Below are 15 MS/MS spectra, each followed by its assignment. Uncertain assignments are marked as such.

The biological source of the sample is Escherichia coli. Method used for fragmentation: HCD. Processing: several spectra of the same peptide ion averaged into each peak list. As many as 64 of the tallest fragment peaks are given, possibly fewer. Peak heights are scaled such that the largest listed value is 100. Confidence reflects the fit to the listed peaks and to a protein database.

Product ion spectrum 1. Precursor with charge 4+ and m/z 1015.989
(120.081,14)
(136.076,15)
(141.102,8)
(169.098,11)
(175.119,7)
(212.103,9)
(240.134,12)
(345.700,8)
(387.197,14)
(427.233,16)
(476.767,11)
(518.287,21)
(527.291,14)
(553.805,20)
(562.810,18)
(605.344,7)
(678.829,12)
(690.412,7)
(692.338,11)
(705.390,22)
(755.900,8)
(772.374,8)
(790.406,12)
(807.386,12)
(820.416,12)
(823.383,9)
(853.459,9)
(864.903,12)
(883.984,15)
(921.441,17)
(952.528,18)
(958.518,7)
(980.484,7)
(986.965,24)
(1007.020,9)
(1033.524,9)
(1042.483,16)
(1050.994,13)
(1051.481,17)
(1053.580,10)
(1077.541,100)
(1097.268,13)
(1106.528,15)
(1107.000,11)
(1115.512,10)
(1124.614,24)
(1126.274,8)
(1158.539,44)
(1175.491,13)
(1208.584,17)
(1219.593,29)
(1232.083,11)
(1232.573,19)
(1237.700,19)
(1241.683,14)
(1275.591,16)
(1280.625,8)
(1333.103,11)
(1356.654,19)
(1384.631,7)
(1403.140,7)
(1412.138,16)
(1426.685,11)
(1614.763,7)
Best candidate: PAALTVHYVTALGTDSFSQQ(+0.98)MLDAWHGENVDTSLTQR - 0.70; else PAALTVHYVTALGTDSFSQ(+0.98)QMLDAWHGENVDTSLTQR - 0.30
Protein: 2-dehydro-3-deoxygluconokinase (kdgK, P37647) | Organism: Escherichia coli
Explained peaks (first sequence): 120.081 = Imm-F, 136.076 = Imm-Y, 141.102 = a2, 169.098 = b2, 175.119 = y1, 240.134 = b3, 345.700 = b7(2+), 387.197 = y3-NH3, 427.233 = b8(2+), 476.767 = b9(2+), 518.287 = b10-H2O(2+), 527.291 = b10(2+), 553.805 = b11-H2O(2+), 562.810 = b11(2+), 678.829 = y12(2+), 705.390 = y6, 755.900 = b15(2+), 790.406 = b16-H2O(2+), 807.386 = y14(2+), 820.416 = y7, 853.459 = b8, 864.903 = y15(2+), 921.441 = y16(2+), 952.528 = b9, 986.965 = y17(2+), 1033.524 = y9, 1042.483 = y18-H2O(2+), 1051.481 = y18(2+), 1053.580 = b10, 1107.000 = y19-NH3(2+), 1115.512 = y19(2+), 1124.614 = b11, 1219.593 = y11, 1232.573 = y21(2+), 1237.700 = b12, 1356.654 = y12

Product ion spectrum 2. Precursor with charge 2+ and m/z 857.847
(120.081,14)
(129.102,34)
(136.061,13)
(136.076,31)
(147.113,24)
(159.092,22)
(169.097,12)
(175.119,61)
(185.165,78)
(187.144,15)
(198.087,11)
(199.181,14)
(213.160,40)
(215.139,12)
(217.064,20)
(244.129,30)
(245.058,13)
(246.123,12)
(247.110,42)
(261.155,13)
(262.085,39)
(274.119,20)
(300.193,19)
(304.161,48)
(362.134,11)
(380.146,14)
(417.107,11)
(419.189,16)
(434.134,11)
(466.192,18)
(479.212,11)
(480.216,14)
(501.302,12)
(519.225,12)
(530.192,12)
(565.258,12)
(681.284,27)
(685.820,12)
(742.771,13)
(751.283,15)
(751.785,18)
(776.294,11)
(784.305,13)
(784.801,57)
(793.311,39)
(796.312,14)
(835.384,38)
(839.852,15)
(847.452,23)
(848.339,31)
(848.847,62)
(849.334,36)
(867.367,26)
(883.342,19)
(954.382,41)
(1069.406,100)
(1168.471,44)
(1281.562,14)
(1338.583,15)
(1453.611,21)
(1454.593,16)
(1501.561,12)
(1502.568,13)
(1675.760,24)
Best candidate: M(+15.99)NN(+0.98)GLVDASDFDDER - 0.99
Matched intensity: 49% | Residues the ladder does not order: M1-N2, F11-D12
Explained peaks: 120.081 = Imm-F, 175.119 = y1, 185.165 = int(LV-CO), 198.087 = b2-CH4SO, 213.160 = int(LV), 245.058 = b2-NH3, 262.085 = b2, 304.161 = y2, 417.107 = b4-NH3, 419.189 = y3, 434.134 = b4, 530.192 = b5-NH3, 681.284 = y5, 796.312 = y6, 848.847 = precursor-H2O(2+), 849.334 = precursor-NH3(2+), 883.342 = y7, 954.382 = y8, 1069.406 = y9, 1168.471 = y10, 1281.562 = y11, 1338.583 = y12, 1453.611 = y13, 1454.593 = y13 isotope

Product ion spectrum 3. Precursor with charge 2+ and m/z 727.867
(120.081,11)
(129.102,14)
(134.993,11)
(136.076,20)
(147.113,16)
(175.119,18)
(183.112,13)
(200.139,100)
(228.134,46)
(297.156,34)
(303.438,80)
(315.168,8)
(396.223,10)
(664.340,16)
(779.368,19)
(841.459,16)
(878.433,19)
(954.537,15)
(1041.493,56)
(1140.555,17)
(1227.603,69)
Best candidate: NISVYVDNLFDR - 0.99
Matched intensity: 73% | Residues the ladder does not order: N1-I2, N8-D11
Explained peaks: 120.081 = Imm-F, 136.076 = Imm-Y, 175.119 = y1, 200.139 = a2, 228.134 = b2, 297.156 = b3-H2O, 315.168 = b3, 396.223 = b4-H2O, 664.340 = y5, 779.368 = y6, 878.433 = y7, 1041.493 = y8, 1140.555 = y9, 1227.603 = y10

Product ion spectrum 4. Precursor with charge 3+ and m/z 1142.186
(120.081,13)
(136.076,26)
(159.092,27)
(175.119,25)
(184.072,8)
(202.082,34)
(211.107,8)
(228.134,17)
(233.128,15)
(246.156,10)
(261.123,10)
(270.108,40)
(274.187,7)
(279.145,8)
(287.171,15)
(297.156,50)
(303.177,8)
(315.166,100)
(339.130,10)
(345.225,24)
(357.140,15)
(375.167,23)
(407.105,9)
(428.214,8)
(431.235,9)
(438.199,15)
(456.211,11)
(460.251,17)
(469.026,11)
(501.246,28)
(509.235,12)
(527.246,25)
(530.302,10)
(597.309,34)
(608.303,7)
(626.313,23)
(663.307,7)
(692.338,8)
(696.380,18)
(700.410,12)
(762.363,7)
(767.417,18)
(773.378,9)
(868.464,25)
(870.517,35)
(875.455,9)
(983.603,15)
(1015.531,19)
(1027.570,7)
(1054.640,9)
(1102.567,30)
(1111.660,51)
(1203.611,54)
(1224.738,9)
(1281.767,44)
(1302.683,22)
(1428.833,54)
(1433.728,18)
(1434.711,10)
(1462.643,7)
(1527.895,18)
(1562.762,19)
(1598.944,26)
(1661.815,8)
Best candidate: NSIWPYN(+0.98)FGLSC(+57.02)C(+57.02)YVEMVTSFTAVHDVAR - 0.99
Matched intensity: 53% | Protein: NADH-quinone oxidoreductase subunit B (nuoB, P0AFC7) | Organism: Escherichia coli | Residues the ladder does not order: N1-S2, P5-V15
Explained peaks: 120.081 = Imm-F, 136.076 = Imm-Y, 159.092 = Imm-W, 175.119 = y1, 184.072 = b2-H2O, 202.082 = b2, 233.128 = int(PY-CO), 246.156 = y2, 261.123 = int(PY), 287.171 = a3, 297.156 = b3-H2O, 315.166 = b3, 345.225 = y3, 460.251 = y4, 501.246 = b4, 597.309 = y5, 696.380 = y6, 767.417 = y7, 773.378 = y14-NH3(2+), 868.464 = y8, 1015.531 = y9, 1102.567 = y10, 1203.611 = y11, 1302.683 = y12, 1433.728 = y13, 1434.711 = y13 isotope, 1562.762 = y14

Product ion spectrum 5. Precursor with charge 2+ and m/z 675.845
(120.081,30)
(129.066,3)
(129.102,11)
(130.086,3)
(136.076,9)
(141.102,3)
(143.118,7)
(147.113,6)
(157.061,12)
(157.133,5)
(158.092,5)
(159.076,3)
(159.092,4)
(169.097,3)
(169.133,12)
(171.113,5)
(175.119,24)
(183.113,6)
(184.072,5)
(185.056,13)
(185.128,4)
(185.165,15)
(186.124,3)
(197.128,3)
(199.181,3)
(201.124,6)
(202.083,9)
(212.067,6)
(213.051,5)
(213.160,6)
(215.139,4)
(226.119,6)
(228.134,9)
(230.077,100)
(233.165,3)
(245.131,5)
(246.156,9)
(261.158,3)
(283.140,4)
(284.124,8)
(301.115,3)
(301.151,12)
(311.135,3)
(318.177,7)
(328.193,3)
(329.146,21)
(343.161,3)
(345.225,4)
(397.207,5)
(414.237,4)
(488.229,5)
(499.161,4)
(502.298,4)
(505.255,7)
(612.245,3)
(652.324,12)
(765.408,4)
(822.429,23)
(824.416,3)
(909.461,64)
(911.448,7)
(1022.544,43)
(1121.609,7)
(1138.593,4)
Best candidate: NN(+0.98)VLSGLFC(+57.02)GLR - 0.50; else N(+0.98)NVLSGLFC(+57.02)GLR - 0.45
Protein: Malate synthase G (glcB, P37330) | Organism: Escherichia coli
Explained peaks (first sequence): 120.081 = Imm-F, 143.118 = int(GL-CO), 158.092 = y1-NH3, 171.113 = int(GL), 175.119 = y1, 183.113 = int(LS-H2O), 185.165 = int(VL-CO), 201.124 = int(LS), 202.083 = a2, 212.067 = b2-H2O, 213.051 = b2-NH3, 213.160 = int(VL), 230.077 = b2, 233.165 = int(LF-CO), 261.158 = int(LF), 301.151 = a3, 311.135 = b3-H2O, 318.177 = int(GLF), 328.193 = int(N(+0.98)VL), 329.146 = b3, 345.225 = y3, 488.229 = y4-NH3, 505.255 = y4, 652.324 = y5, 765.408 = y6, 822.429 = y7, 909.461 = y8, 1022.544 = y9, 1121.609 = y10

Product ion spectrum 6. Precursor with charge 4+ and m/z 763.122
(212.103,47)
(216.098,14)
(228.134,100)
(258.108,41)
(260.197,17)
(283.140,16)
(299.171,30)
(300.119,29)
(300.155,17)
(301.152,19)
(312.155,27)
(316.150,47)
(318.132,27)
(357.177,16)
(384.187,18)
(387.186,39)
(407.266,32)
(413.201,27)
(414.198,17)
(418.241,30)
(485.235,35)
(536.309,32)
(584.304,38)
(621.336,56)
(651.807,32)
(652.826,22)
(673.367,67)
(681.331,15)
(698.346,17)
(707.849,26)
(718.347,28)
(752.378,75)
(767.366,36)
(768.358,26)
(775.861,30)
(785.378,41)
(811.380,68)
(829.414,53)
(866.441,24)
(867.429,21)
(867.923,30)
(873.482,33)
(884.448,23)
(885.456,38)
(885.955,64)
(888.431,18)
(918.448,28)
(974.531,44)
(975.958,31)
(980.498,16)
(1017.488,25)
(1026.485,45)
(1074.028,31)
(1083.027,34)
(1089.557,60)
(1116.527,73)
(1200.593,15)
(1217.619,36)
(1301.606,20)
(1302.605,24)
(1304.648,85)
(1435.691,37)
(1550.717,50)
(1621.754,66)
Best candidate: NIADAVN(+0.98)SVLTDTIADMSQDTSIHEFIK - 0.99
Matched intensity: 59% | Protein: Uncharacterized lipoprotein YajG (yajG, P0ADA5) | Organism: Escherichia coli | Residues the ladder does not order: N1-I2, N7-V9, S22-I23, I27-K28
Explained peaks: 216.098 = int(SQ), 228.134 = b2, 258.108 = int(ADA), 260.197 = y2, 299.171 = b3, 300.119 = int(TDT-H2O), 300.155 = int(IAD), 318.132 = int(TDT), 357.177 = int(ADAV), 407.266 = y3, 414.198 = b4, 485.235 = b5, 536.309 = y4, 584.304 = b6, 652.826 = y11(2+), 673.367 = y5, 718.347 = y12(2+), 768.358 = b8-H2O, 775.861 = y13(2+), 811.380 = y14(2+), 867.429 = b9-H2O, 867.923 = y15(2+), 873.482 = y7, 918.448 = y16(2+), 974.531 = y8, 975.958 = y17(2+), 980.498 = b10-H2O, 1026.485 = y18(2+), 1074.028 = y19-H2O(2+), 1083.027 = y19(2+), 1089.557 = y9, 1200.593 = y10-NH3, 1217.619 = y10, 1304.648 = y11, 1435.691 = y12, 1550.717 = y13, 1621.754 = y14

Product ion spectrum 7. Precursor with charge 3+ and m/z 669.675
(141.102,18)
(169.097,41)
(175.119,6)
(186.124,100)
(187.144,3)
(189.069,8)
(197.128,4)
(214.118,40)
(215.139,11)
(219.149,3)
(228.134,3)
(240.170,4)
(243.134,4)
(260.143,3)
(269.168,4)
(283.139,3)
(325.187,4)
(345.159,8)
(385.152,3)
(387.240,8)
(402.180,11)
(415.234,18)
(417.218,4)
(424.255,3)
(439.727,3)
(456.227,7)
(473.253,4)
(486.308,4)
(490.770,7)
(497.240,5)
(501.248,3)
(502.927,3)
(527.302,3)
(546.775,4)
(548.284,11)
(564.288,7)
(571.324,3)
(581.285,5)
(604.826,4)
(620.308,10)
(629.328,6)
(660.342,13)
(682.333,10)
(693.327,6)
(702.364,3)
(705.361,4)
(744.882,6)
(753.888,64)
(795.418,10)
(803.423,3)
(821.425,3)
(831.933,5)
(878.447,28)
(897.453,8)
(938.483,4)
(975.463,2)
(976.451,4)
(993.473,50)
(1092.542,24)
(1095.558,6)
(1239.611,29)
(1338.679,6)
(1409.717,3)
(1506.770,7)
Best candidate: NVMGVPAVFVN(+0.98)GKEFGQGR - 0.99
Matched intensity: 80% | Protein: Alkyl hydroperoxide reductase subunit F (ahpF, P35340) | Organism: Escherichia coli | Residues the ladder does not order: N1-V2, G16-G18
Explained peaks: 141.102 = int(PA-CO), 169.097 = int(PA), 175.119 = y1, 186.124 = a2, 189.069 = int(MG), 197.128 = int(VP), 214.118 = b2, 325.187 = int(GVPA), 345.159 = b3, 385.152 = b4-NH3, 402.180 = b4, 415.234 = int(PAVF), 417.218 = y4, 439.727 = y8(2+), 473.253 = a5, 497.240 = y9(2+), 501.248 = b5, 546.775 = y10(2+), 564.288 = y5, 620.308 = y11(2+), 629.328 = int(PAVFVN(+0.98)), 693.327 = y6, 705.361 = y13(2+), 744.882 = y14-H2O(2+), 753.888 = y14(2+), 803.423 = y15(2+), 821.425 = y7, 831.933 = y16(2+), 878.447 = y8, 897.453 = y17(2+), 975.463 = y9-H2O, 976.451 = y9-NH3, 993.473 = y9, 1092.542 = y10, 1239.611 = y11, 1338.679 = y12, 1409.717 = y13, 1506.770 = y14

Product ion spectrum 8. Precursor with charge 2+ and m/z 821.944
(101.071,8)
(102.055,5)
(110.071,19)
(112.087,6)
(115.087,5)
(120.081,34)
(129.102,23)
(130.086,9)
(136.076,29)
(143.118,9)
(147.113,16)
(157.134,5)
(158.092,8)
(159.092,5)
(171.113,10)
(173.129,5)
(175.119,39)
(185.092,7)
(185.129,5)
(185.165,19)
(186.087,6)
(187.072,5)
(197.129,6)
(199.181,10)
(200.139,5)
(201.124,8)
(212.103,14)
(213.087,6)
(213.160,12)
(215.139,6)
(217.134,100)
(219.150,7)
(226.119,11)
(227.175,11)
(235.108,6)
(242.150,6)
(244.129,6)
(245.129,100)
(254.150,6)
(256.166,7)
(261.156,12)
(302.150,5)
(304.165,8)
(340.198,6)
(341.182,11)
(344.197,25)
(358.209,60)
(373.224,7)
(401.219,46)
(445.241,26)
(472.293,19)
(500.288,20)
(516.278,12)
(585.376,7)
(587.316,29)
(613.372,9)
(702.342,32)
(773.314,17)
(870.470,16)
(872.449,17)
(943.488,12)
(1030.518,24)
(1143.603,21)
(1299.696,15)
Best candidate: PFVGVLSAGIN(+0.98)AASPNK - 0.99
Matched intensity: 76% | Protein: Maltose/maltodextrin-binding periplasmic protein (malE, P0AEX9) | Organism: Escherichia coli | Residues the ladder does not order: P1-F2, G9-I10
Explained peaks: 120.081 = Imm-F, 129.102 = y1-H2O, 130.086 = y1-NH3, 143.118 = int(GI-CO), 147.113 = y1, 171.113 = int(GI), 173.129 = int(LS-CO), 185.092 = int(SP), 185.165 = int(VL-CO), 187.072 = int(N(+0.98)A), 201.124 = int(LS), 212.103 = int(PN), 213.160 = int(VL), 217.134 = a2, 242.150 = int(AGI), 244.129 = y2-NH3, 245.129 = b2, 256.166 = int(VGV), 261.156 = y2, 304.165 = int(FVG), 340.198 = y3-H2O, 341.182 = y3-NH3, 344.197 = b3, 358.209 = y3, 373.224 = a4, 401.219 = b4, 445.241 = y4, 472.293 = a5, 500.288 = b5, 516.278 = y5, 585.376 = a6, 587.316 = y6, 613.372 = b6, 702.342 = y7, 872.449 = y9, 943.488 = y10, 1030.518 = y11, 1143.603 = y12, 1299.696 = y14

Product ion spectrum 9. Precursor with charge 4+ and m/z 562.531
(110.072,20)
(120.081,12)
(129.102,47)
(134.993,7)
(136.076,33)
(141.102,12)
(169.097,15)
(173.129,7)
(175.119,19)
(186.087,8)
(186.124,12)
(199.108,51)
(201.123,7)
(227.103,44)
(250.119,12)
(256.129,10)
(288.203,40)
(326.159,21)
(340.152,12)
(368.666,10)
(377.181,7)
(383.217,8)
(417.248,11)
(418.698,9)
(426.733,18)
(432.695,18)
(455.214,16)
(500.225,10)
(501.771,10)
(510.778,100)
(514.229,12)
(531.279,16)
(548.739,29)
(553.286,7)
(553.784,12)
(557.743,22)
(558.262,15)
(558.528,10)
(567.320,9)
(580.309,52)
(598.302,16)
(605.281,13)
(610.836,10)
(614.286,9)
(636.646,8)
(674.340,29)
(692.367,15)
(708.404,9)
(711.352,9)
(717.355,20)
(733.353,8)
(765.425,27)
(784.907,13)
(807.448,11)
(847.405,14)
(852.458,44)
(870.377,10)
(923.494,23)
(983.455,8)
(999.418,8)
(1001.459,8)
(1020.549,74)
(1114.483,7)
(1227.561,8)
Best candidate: PELDSHGQYSLPASGKYELR - 0.99
Matched intensity: 78% | Protein: Inhibitor of g-type lysozyme (pliG, P76002) | Organism: Escherichia coli | Residues the ladder does not order: S5-H6
Explained peaks: 110.072 = Imm-H, 136.076 = Imm-Y, 141.102 = int(PA-CO), 169.097 = int(PA), 173.129 = int(SL-CO), 175.119 = y1, 186.087 = int(GQ), 186.124 = int(GK), 199.108 = a2, 201.123 = int(SL), 227.103 = b2, 256.129 = int(PAS), 288.203 = y2, 340.152 = b6(2+), 368.666 = b7(2+), 383.217 = y6(2+), 417.248 = y3, 426.733 = y7(2+), 432.695 = b8(2+), 455.214 = b4, 501.771 = y9-H2O(2+), 510.778 = y9(2+), 514.229 = b9(2+), 548.739 = b10-H2O(2+), 557.743 = b10(2+), 567.320 = y10(2+), 580.309 = y4, 598.302 = y16(3+), 605.281 = b11-H2O(2+), 610.836 = y11(2+), 614.286 = b11(2+), 636.646 = y17(3+), 674.340 = y18(3+), 692.367 = y12(2+), 708.404 = y5, 717.355 = y19(3+), 765.425 = y6, 784.907 = y14(2+), 852.458 = y7, 923.494 = y8, 1020.549 = y9, 1114.483 = b10, 1227.561 = b11

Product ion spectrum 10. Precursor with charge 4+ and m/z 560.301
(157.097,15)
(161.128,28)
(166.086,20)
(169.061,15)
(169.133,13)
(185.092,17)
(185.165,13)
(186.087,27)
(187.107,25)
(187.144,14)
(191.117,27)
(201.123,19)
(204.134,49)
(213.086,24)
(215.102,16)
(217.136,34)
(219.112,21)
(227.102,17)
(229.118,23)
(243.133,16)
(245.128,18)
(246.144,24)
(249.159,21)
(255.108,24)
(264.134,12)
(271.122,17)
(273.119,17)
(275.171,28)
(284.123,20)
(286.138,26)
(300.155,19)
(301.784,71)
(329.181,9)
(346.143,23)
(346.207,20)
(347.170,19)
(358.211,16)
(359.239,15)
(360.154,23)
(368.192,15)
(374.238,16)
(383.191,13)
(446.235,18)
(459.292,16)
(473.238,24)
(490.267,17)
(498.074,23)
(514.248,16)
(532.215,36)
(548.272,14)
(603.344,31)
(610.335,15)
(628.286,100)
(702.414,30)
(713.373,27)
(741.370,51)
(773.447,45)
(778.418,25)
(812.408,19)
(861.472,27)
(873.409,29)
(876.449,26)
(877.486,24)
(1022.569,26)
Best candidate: MRPENLAQYIGQQHLLAAGK - 0.90
Matched intensity: 26% | Protein: Replication-associated recombination protein A (rarA, P0AAZ4) | Organism: Escherichia coli | Residues the ladder does not order: M1-E4, Q8-I10, G11-L15, G19-K20
Explained peaks: 187.107 = y2-NH3, 204.134 = y2, 271.122 = b2-NH3, 275.171 = y3, 329.181 = y4-NH3, 346.207 = y4, 459.292 = y5, 514.248 = b4, 628.286 = b5, 713.373 = a6, 741.370 = b6, 812.408 = b7, 1022.569 = y10

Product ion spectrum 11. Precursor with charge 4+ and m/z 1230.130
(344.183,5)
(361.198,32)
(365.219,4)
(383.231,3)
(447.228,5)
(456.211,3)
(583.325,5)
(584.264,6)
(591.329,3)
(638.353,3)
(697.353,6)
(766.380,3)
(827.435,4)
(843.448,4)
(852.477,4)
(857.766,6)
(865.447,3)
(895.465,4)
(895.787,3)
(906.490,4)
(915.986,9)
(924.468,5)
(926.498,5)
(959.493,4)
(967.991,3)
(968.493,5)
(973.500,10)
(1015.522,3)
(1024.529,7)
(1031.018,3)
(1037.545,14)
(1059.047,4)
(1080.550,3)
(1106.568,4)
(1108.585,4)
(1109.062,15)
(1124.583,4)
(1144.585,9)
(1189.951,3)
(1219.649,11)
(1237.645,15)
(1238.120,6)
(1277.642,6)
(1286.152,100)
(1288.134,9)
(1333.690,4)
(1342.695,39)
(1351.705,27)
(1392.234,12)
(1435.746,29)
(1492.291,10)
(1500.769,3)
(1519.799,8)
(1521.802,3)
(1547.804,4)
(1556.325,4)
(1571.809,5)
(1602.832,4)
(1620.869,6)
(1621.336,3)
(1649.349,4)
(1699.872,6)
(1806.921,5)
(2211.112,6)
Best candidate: MTITPATHAISINPATGEQLSVLPWAGVDDIENALQLAAAGFRDWR - 0.90
Matched intensity: 85% | Residues the ladder does not order: M1-T4, P5-A9, P14-A15, G17-E18, P24-W25, I31-D44, W45-R46
Explained peaks: 361.198 = y2, 383.231 = int(ITPA), 447.228 = b4, 456.211 = int(PATGE), 584.264 = int(PATGEQ), 591.329 = int(PATHAI), 857.766 = y23(3+), 895.465 = y24(3+), 895.787 = y24(3+) isotope, 915.986 = y16(2+), 924.468 = b9, 959.493 = b19-NH3(2+), 967.991 = b19(2+), 968.493 = b19(2+) isotope, 973.500 = y17(2+), 1015.522 = b20-H2O(2+), 1024.529 = b20(2+), 1031.018 = y18(2+), 1037.545 = b10, 1059.047 = b21-H2O(2+), 1080.550 = y19(2+), 1106.568 = b11-H2O, 1108.585 = b22-H2O(2+), 1109.062 = y20(2+), 1124.583 = b11, 1144.585 = y21(2+), 1219.649 = b12-H2O, 1237.645 = b12, 1277.642 = y23-NH3(2+), 1286.152 = y23(2+), 1333.690 = b13-H2O, 1342.695 = y24(2+), 1351.705 = b13, 1392.234 = y25(2+), 1435.746 = y26(2+), 1492.291 = y27(2+), 1519.799 = b15, 1547.804 = y28-NH3(2+), 1556.325 = y28(2+), 1571.809 = y14-NH3, 1602.832 = b16-H2O, 1620.869 = b16, 1649.349 = y30(2+), 1699.872 = y31(2+), 1806.921 = b18

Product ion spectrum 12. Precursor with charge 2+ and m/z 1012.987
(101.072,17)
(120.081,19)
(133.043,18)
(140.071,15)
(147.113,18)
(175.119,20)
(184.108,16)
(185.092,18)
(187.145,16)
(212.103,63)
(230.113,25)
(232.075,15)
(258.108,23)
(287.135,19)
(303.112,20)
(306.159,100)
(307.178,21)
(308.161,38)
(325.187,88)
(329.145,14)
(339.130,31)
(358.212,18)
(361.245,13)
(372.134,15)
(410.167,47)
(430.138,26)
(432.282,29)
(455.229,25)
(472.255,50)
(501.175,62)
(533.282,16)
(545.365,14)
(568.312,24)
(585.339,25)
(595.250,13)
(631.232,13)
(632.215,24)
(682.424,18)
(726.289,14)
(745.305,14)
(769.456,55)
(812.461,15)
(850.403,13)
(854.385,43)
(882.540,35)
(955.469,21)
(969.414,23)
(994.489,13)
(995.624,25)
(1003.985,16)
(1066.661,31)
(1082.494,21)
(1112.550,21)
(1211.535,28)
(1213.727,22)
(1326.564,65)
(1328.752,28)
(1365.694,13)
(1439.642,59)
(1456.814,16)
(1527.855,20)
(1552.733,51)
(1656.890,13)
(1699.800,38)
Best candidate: N(+0.98)PLFLLDEIDKMSSDMR - 0.99
Matched intensity: 38% | Protein: Lon protease (lon, P0A9M0) | Organism: Escherichia coli | Residues the ladder does not order: P2-L3, S13-D15
Explained peaks: 120.081 = Imm-F, 175.119 = y1, 185.092 = a2, 306.159 = y2, 308.161 = b3-H2O, 358.212 = int(PLF), 455.229 = b4-H2O, 568.312 = b5-H2O, 595.250 = y5, 726.289 = y6, 850.403 = y14(2+), 854.385 = y7, 955.469 = y16(2+), 969.414 = y8, 1003.985 = precursor-H2O(2+), 1082.494 = y9, 1211.535 = y10, 1326.564 = y11, 1439.642 = y12, 1552.733 = y13, 1699.800 = y14

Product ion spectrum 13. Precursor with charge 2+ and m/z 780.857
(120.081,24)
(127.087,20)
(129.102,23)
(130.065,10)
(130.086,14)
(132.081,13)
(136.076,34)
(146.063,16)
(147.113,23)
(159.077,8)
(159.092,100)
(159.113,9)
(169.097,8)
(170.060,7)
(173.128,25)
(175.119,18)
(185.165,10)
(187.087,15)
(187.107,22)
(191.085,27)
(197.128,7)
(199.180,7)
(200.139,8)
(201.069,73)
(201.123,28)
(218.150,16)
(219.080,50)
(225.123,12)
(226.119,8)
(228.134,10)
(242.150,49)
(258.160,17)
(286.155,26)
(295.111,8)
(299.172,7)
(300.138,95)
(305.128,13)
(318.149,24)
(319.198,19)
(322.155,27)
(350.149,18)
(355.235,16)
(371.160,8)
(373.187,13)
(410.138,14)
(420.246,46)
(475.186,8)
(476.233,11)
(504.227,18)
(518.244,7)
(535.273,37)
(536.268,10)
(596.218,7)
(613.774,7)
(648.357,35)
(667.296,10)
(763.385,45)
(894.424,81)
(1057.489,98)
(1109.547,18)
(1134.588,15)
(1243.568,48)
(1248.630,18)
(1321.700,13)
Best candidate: MSVWYMDIDTTAK - 0.99
Matched intensity: 76% | Residues the ladder does not order: M1-S2
Explained peaks: 129.102 = y1-H2O, 130.086 = y1-NH3, 136.076 = Imm-Y, 147.113 = y1, 159.092 = Imm-W, 159.113 = int(SV-CO), 169.097 = int(SV-H2O), 187.107 = int(SV), 191.085 = a2, 200.139 = y2-H2O, 201.069 = b2-H2O, 201.123 = y2-NH3, 218.150 = y2, 219.080 = b2, 258.160 = int(VW-CO), 286.155 = int(VW), 295.111 = int(YM), 300.138 = b3-H2O, 318.149 = b3, 319.198 = y3, 322.155 = int(WY-CO), 350.149 = int(WY), 373.187 = y7-H2O(2+), 410.138 = int(YMD), 420.246 = y4, 475.186 = int(MDID), 476.233 = a4, 504.227 = b4, 518.244 = y5-NH3, 535.273 = y5, 536.268 = y5 isotope, 596.218 = int(WYMD), 613.774 = y10-NH3(2+), 648.357 = y6, 667.296 = b5, 763.385 = y7, 894.424 = y8, 1057.489 = y9, 1243.568 = y10

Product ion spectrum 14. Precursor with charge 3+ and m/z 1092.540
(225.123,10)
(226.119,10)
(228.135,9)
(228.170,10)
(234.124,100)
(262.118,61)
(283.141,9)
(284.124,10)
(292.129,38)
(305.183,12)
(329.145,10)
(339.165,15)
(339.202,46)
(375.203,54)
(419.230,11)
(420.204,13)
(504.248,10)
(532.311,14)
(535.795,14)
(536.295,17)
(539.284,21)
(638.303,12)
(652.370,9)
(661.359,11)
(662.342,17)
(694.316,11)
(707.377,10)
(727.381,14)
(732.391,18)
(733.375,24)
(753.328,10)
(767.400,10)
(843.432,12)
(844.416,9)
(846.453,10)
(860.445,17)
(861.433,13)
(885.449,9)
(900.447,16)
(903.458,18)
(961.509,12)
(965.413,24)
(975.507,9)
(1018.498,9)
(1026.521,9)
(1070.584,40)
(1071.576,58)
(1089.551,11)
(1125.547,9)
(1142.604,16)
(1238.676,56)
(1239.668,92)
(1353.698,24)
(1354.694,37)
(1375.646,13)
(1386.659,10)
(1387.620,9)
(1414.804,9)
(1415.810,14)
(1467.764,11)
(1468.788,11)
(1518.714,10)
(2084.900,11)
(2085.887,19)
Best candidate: NFIEGDKVN(+0.98)QGDSLYQIDPAPLQAELNSAK - 0.55; else NFIEGDKVNQGDSLYQIDPAPLQAELN(+0.98)SAK - 0.45
Protein: Multidrug resistance protein MdtE (mdtE, P37636) | Organism: Escherichia coli
Explained peaks (first sequence): 228.135 = int(LN), 228.170 = int(KV), 234.124 = a2, 262.118 = b2, 284.124 = int(DPA), 292.129 = int(YQ), 305.183 = y3, 329.145 = int(QAE), 339.202 = int(PLQ), 375.203 = b3, 419.230 = y4, 504.248 = b4, 532.311 = y5, 535.795 = y10(2+), 536.295 = y10(2+) isotope, 539.284 = int(PLQAE), 652.370 = int(PLQAEL), 661.359 = y6, 694.316 = b13-H2O(2+), 732.391 = y7, 843.432 = y8-NH3, 860.445 = y8, 885.449 = b8-H2O, 903.458 = b8, 1018.498 = b9, 1070.584 = y10, 1238.676 = y12, 1353.698 = y13, 1354.694 = y13 isotope, 1387.620 = b13-H2O, 1518.714 = b14

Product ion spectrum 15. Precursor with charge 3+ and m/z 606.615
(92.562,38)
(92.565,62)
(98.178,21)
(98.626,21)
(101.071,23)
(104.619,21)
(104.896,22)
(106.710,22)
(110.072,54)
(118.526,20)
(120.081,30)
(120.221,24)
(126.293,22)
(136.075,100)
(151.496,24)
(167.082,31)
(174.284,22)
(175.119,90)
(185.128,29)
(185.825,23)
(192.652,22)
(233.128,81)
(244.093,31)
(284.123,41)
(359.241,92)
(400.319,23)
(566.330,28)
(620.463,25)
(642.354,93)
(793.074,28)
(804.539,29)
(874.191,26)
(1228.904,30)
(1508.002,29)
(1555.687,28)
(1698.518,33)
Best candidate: NECQVMPYPNPADIAR - 0.90
Matched intensity: 37% | Protein: Dipeptide-binding protein (dppA, P23847) | Organism: Escherichia coli | Residues the ladder does not order: N1-E2, C3-N10, P11-D13, I14-A15
Explained peaks: 101.071 = Imm-Q, 136.075 = Imm-Y, 175.119 = y1, 244.093 = b2, 284.123 = int(PAD), 359.241 = y3, 642.354 = y6, 1555.687 = b14-NH3